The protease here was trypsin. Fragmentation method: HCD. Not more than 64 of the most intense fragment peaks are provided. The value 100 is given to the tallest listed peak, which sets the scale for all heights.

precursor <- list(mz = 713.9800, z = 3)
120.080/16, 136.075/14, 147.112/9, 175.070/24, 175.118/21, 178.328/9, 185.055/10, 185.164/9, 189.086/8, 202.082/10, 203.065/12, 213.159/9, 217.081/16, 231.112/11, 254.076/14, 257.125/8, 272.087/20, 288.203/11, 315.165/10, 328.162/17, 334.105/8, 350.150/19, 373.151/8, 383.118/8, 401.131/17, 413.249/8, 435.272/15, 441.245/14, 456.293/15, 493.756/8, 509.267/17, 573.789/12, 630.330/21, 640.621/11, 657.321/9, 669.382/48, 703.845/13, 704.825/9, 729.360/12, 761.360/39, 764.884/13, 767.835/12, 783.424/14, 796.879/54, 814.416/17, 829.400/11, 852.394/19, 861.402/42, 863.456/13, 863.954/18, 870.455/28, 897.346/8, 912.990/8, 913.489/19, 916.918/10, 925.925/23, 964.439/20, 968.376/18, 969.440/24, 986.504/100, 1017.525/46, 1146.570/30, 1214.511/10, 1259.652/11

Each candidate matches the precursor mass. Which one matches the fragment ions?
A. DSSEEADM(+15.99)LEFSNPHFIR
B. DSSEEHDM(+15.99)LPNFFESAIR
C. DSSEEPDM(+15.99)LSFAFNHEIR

Answer: A

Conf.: 99%
Ion assignments: 175.118 is y1 +R; 288.203 is y2 +I; 435.272 is y3 +F; 669.382 is y5 +PH; 783.424 is y6 +N; 870.455 is y7 +S; 1017.525 is y8 +F; 509.267 is y8²⁺; 1146.570 is y9 +E; 573.789 is y9²⁺; 1259.652 is y10 +L; 630.330 is y10²⁺; 703.845 is y11²⁺ +M(+15.99); 761.360 is y12²⁺ +D; 796.879 is y13²⁺ +A; 861.402 is y14²⁺ +E; 925.925 is y15²⁺ +E; 969.440 is y16²⁺ +S; 203.065 is b2 +DS; 729.360 is y12-CH4SO²⁺; 764.884 is y13-CH4SO²⁺; 829.400 is y14-CH4SO²⁺; 852.394 is y14-H2O²⁺; 916.918 is y15-H2O²⁺; 185.055 is b2-H2O; 272.087 is b3-H2O; 401.131 is b4-H2O; 175.070 is a2; 189.086 is internal SE-CO; 202.082 is internal SN; 217.081 is internal SE; 334.105 is internal ADM(+15.99); 120.080 is immonium F